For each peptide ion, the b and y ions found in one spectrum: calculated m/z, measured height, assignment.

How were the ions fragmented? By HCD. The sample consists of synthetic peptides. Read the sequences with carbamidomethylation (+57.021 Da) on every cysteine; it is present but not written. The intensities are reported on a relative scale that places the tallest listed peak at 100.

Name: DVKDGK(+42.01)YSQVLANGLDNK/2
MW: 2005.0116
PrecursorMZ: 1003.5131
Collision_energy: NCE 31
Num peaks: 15
147.113 34 y(1)
261.156 90 y(2)
376.183 73 y(3)
458.225 21 b(4)
546.288 60 y(5)
660.331 100 y(6)
685.352 23 b(6)
731.368 95 y(7)
844.452 80 y(8)
896.465 77 y(16)++
943.521 22 y(9)
946.000 22 y(17)++
1158.611 36 y(11)
1162.574 24 b(10)
1321.675 66 y(12)

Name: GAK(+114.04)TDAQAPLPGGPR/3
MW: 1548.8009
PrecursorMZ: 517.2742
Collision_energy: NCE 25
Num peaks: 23
129.066 3 b(2)
242.137 23 y(5)++
298.679 1 y(6)++
329.661 8 b(6)++
347.206 23 y(7)++
371.204 6 b(3)
382.724 7 y(8)++
386.215 3 y(4)
393.691 17 b(7)++
429.209 12 b(8)++
472.251 3 b(4)
477.736 6 b(9)++
483.267 81 y(5)
534.278 1 b(10)++
587.278 4 b(5)
596.352 6 y(6)
658.315 14 b(6)
693.404 100 y(7)
711.378 3 y(13)++
764.441 16 y(8)
786.374 20 b(7)
857.411 28 b(8)
1067.548 5 b(10)

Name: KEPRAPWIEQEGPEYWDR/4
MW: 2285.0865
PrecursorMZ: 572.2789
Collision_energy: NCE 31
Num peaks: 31
175.119 36 y(1)
238.616 2 y(3)++
258.145 7 b(2)
289.161 2 b(7)+++
290.146 22 y(2)
320.148 9 y(4)++
369.870 2 b(9)+++
412.556 2 b(10)+++
433.196 82 y(6)++
455.570 5 b(11)+++
461.706 15 y(7)++
474.577 1 b(12)+++
476.225 74 y(3)
489.780 54 b(8)++
511.299 2 b(4)
554.301 71 b(9)++
582.336 4 b(5)
618.330 71 b(10)++
639.289 100 y(4)
666.323 3 b(16)+++
682.852 17 b(11)++
711.362 50 b(12)++
759.889 2 b(13)++
768.331 44 y(5)
824.410 10 b(14)++
865.384 45 y(6)
922.405 20 y(7)
978.552 13 b(8)
1051.448 5 y(8)
1107.595 12 b(9)
1235.653 1 b(10)

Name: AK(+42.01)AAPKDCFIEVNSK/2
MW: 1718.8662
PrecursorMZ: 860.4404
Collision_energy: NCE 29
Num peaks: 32
147.113 17 y(1)
234.145 33 y(2)
242.150 74 b(2)
313.187 100 b(3)
348.188 45 y(3)
384.224 31 b(4)
442.718 2 b(8)++
447.256 29 y(4)
516.253 5 b(9)++
572.795 7 b(10)++
576.299 24 y(5)
620.306 6 y(10)++
637.316 10 b(11)++
668.832 31 y(11)++
689.383 8 y(6)
704.350 15 y(12)++
724.399 9 b(7)
739.869 16 y(13)++
824.922 6 y(14)++
836.451 3 y(7)
884.429 2 b(8)
996.482 9 y(8)
1031.498 12 b(9)
1111.509 13 y(9)
1144.582 10 b(10)
1239.604 5 y(10)
1273.625 14 b(11)
1336.657 70 y(11)
1372.693 13 b(12)
1407.694 12 y(12)
1478.731 13 y(13)
1486.736 4 b(13)

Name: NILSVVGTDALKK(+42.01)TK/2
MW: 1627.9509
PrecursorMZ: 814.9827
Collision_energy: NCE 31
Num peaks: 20
147.113 9 y(1)
228.134 93 b(2)
248.160 9 y(2)
341.218 47 b(3)
418.266 21 y(3)
428.250 25 b(4)
546.361 20 y(4)
551.827 11 y(10)++
601.361 4 y(11)++
626.387 5 b(6)
644.877 17 y(12)++
701.419 39 y(13)++
730.482 18 y(6)
845.509 12 y(7)
946.557 23 y(8)
1003.578 100 y(9)
1102.647 93 y(10)
1201.715 28 y(11)
1288.747 69 y(12)
1401.831 37 y(13)